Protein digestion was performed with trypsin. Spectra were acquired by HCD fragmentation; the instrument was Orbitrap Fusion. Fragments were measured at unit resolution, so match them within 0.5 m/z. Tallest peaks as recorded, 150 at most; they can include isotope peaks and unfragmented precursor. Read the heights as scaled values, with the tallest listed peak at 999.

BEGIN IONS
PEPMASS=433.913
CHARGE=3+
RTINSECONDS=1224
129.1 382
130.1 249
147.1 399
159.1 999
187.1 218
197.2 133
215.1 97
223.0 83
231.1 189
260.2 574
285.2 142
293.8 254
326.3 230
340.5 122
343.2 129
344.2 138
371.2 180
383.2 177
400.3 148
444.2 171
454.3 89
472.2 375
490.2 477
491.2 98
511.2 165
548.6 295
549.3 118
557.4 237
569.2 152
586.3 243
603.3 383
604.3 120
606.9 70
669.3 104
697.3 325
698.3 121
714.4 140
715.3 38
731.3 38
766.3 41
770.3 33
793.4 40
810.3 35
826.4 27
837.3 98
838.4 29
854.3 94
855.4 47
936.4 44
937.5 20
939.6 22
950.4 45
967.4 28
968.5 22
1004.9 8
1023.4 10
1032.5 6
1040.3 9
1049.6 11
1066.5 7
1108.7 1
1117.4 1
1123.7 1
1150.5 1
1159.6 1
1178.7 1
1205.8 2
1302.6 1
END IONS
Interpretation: SVREPQLTELK 99%
Monoisotopic mass: 1298.7194 Da
Explained intensity: 67%
Cleavages seen: 9 of 10
Residues the ladder does not order: T8-E9
Marked peaks:
159.1 a2
260.2 y2
490.2 y4
147.1 y1
603.3 y5
129.1 y1-H2O
472.2 b4
697.3 b6
586.3 y5-NH3
557.4 y9^2
187.1 b2
371.2 y3-H2O
444.2 a4
569.2 b5
285.2 b5^2
714.4 y6-NH3
343.2 b3
698.3 b6 M+1
604.3 y5 M+1
491.2 y4 M+1
454.3 b4-H2O
606.9 y10^2
793.4 b7-NH3
715.3 y6-NH3 M+1
731.3 y6
810.3 b7
939.6 y8-H2O